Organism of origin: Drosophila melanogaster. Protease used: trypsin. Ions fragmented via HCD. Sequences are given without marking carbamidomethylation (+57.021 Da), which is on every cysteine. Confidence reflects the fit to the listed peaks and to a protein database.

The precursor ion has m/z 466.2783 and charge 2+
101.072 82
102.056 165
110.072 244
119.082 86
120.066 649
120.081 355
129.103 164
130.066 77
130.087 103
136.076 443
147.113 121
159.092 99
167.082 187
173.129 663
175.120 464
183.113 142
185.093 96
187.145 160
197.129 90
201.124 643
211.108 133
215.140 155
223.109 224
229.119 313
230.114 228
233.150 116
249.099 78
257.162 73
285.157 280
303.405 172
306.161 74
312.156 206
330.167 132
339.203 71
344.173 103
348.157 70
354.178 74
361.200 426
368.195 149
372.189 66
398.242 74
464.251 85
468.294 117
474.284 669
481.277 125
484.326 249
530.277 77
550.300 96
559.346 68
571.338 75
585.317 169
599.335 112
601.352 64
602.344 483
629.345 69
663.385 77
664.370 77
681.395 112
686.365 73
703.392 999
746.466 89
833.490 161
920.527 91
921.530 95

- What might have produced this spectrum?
  TVNGLLTIT (0.98)

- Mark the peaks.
  102.06 is y1-18, 120.07 is y1, 173.13 is a2, 183.11 is b2-18, 201.12 is b2, 215.14 is y2-18, 233.15 is y2, 285.16 is internal-NGL, 354.18 is b4-18, 372.19 is b4, 398.24 is internal-NGLL, 681.40 is b7-18

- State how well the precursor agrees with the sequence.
  Referenced to the computed m/z of 466.2766, the error is +3.7 ppm.

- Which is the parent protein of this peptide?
  GH07286p (Dmel\CG13850, Q9VD14), residues 96 to 104.